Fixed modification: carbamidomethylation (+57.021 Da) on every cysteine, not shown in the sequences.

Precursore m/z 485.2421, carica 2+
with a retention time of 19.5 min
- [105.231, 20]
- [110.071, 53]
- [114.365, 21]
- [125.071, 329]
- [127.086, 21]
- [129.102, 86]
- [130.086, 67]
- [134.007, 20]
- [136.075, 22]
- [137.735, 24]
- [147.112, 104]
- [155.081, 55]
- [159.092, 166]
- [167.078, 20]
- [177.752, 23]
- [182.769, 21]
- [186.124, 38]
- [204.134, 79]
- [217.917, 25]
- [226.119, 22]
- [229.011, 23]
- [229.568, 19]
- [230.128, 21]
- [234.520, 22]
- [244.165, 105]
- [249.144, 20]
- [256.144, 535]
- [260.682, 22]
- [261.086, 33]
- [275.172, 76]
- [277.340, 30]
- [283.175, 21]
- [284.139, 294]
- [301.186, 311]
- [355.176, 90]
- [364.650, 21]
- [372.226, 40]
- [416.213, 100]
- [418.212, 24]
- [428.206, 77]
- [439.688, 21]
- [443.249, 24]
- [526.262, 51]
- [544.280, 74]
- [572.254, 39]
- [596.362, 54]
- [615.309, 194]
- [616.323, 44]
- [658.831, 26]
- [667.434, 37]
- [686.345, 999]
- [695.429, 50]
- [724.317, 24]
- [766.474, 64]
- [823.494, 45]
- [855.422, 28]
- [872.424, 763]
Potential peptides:
1. PWAAQDGPK	99%
Molecular formula: C44H64N12O13; Precursor mass error: -2.0 ppm; Intensity explained: 72%; Cleavages seen: 7 of 8; Protein's organism: Homo sapiens
Ion assignments:
- y1, 147.112
- y2, 244.165
- y3, 301.186
- y4, 416.213
- y6, 615.309
- y7, 686.345
- y8, 872.424
- b2, 284.139
- b3, 355.176
- y1-H2O, 129.102
- y1-NH3, 130.086
- y3-H2O, 283.175
- y5-H2O, 526.262
- y8-NH3++, 428.206
- a2, 256.144
- int(GP-CO), 127.086
- int(GP), 155.081
- immonium W, 159.092

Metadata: The sample is from Homo sapiens. Peptides were produced with trypsin as the protease. Fragmentation by HCD.